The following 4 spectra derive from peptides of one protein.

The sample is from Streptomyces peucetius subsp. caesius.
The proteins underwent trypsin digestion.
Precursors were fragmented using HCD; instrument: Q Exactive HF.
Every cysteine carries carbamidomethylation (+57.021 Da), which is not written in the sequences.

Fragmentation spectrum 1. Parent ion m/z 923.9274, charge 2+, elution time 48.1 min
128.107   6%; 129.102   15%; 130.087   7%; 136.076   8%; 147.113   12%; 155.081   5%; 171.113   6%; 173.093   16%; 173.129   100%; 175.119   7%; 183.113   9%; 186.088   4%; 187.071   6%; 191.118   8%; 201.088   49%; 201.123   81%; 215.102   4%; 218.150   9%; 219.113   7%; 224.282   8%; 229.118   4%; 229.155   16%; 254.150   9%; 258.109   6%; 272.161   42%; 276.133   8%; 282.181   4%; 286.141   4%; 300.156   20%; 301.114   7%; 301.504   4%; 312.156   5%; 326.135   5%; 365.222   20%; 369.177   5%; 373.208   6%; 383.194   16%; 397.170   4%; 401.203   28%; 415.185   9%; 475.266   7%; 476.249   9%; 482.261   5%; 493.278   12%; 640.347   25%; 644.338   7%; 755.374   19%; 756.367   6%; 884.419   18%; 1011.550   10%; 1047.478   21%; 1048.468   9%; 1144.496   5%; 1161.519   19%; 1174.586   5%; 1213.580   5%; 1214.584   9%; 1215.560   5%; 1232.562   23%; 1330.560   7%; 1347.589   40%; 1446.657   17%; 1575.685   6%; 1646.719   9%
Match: TVAEVDANYEDFQFAK [secure]
Annotated peaks: y1-H2O (129.102) | y1-NH3 (130.087) | Y immonium (136.076) | y1 (147.113) | internal VA (171.113) | internal AE-CO (173.093) | a2 (173.129) | b2-H2O (183.113) | internal AN (186.088) | internal DA (187.071) | internal FA-CO (191.118) | internal AE (201.088) | b2 (201.123) | internal VD (215.102) | y2 (218.150) | internal FA (219.113) | internal EV (229.118) | b3-H2O (254.150) | b3 (272.161) | internal FQ (276.133) | internal VDA (286.141) | internal VAE (300.156) | internal DAN (301.114) | y3 (365.222) | a4 (373.208) | b4-H2O (383.194) | b4 (401.203) | internal AEVD (415.185) | y4-H2O (475.266) | y4-NH3 (476.249) | b5-H2O (482.261) | y4 (493.278) | y5 (640.347) | y6 (755.374) | y7 (884.419) | y8 (1047.478) | y9-NH3 (1144.496) | y9 (1161.519) | y10 (1232.562) | y11-NH3 (1330.560) | y11 (1347.589) | y12 (1446.657) | y13 (1575.685)

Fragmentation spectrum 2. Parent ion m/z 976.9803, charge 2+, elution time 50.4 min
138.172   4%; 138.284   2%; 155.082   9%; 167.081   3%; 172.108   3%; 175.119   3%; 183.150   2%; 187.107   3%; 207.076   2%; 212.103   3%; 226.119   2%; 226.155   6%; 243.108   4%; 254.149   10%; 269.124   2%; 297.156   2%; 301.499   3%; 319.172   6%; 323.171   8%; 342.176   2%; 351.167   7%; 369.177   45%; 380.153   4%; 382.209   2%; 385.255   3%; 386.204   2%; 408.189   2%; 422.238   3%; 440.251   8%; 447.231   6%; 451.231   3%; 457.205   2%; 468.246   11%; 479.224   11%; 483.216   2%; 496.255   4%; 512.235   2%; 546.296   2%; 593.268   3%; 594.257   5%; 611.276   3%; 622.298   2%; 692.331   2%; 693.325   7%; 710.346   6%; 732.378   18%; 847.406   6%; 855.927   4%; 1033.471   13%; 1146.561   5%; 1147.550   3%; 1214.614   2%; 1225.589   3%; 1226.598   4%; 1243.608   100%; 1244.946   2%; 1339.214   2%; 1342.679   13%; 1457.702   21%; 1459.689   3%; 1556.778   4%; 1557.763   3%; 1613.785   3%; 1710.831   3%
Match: GANPGVDVPIGEDWVQGSR [secure]
Annotated peaks: internal PG (155.082) | y1 (175.119) | internal NP (212.103) | b3 (243.108) | internal PGV (254.149) | internal NPG (269.124) | y3 (319.172) | internal PGVD (369.177) | b5-NH3 (380.153) | y4 (447.231) | internal PGVDV (468.246) | b6-NH3 (479.224) | b6 (496.255) | internal PIGED (512.235) | y5 (546.296) | b7-H2O (593.268) | b7-NH3 (594.257) | b7 (611.276) | b8-H2O (692.331) | b8-NH3 (693.325) | b8 (710.346) | y6 (732.378) | y7 (847.406) | y16 2+ (855.927) | y9 (1033.471) | y10 (1146.561) | y11-H2O (1225.589) | y11-H2O isotope (1226.598) | y11 (1243.608) | y12 (1342.679) | y13 (1457.702) | y14 (1556.778) | y15 (1613.785) | y16 (1710.831)

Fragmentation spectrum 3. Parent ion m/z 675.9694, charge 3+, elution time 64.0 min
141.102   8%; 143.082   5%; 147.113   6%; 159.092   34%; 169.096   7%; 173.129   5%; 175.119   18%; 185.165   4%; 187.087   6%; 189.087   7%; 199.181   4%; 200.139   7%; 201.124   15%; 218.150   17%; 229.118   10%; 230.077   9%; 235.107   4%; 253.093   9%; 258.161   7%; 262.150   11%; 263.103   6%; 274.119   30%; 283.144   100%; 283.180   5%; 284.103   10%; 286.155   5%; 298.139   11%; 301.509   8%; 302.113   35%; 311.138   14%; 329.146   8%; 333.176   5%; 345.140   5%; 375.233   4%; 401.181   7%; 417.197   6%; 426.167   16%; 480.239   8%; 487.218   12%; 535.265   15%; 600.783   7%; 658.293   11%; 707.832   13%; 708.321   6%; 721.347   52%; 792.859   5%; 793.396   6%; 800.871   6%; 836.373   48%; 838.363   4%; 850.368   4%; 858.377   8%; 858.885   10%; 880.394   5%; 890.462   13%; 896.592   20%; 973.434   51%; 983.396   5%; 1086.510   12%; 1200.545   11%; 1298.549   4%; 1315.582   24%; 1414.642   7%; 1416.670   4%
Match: YFDWVDNLHDWCISR [secure]
Annotated peaks: W immonium (159.092) | internal IS-CO (173.129) | y1 (175.119) | internal IS (201.124) | internal DN (230.077) | internal FD-CO (235.107) | internal HD (253.093) | internal WV-CO (258.161) | y2 (262.150) | internal FD (263.103) | internal CI (274.119) | a2 (283.144) | internal WV (286.155) | internal DW (302.113) | b2 (311.138) | internal VDN (329.146) | y3 (375.233) | internal DWV (401.181) | b3 (426.167) | y7 2+ (487.218) | y4 (535.265) | y9 2+ (600.783) | y10 2+ (658.293) | y11 2+ (707.832) | y5 (721.347) | y12 2+ (800.871) | y6 (836.373) | y13 2+ (858.377) | y13 2+ isotope (858.885) | y7 (973.434) | y8 (1086.510) | y9 (1200.545) | y10-NH3 (1298.549) | y10 (1315.582) | y11 (1414.642)

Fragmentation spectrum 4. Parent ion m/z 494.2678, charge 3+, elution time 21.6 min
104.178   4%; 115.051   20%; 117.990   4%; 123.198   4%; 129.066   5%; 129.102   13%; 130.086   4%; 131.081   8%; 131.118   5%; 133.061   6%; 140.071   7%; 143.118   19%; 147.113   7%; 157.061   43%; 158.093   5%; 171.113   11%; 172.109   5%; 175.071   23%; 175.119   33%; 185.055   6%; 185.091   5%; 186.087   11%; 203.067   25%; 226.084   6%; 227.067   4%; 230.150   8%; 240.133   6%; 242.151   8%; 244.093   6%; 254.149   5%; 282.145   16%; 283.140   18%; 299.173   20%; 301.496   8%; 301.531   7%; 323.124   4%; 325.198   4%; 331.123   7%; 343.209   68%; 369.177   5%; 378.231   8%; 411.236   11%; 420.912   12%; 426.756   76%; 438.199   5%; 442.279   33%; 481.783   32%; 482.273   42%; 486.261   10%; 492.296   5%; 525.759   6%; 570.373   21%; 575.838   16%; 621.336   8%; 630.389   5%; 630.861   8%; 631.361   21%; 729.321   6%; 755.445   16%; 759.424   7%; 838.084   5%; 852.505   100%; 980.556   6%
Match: SDQGLQPGQKVPAR [secure]
Annotated peaks: internal GL-CO (143.118) | y1-NH3 (158.093) | internal GL (171.113) | y3 2+ (172.109) | a2 (175.071) | y1 (175.119) | b2-H2O (185.055) | internal QG (186.087) | b2 (203.067) | internal LQ (242.151) | internal DQ (244.093) | internal QPG (283.140) | internal QGL (299.173) | y3-H2O (325.198) | b3 (331.123) | y3 (343.209) | y7 2+ (378.231) | internal PGQK (411.236) | y8 2+ (426.756) | y4 (442.279) | y9-NH3 2+ (482.273) | y5 (570.373) | y11 2+ (575.838) | y12-NH3 2+ (631.361) | y7 (755.445) | y8 (852.505) | y9 (980.556)

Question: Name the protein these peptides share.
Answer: Valine--tRNA ligase (valS, A0ABY6I816).

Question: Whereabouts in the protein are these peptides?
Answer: YFDWVDNLHDWCISR (400-414), GANPGVDVPIGEDWVQGSR (560-578), TVAEVDANYEDFQFAK (622-637), SDQGLQPGQKVPAR (743-756).

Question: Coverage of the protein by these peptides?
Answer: Of 873 residues, they cover 64 (7%).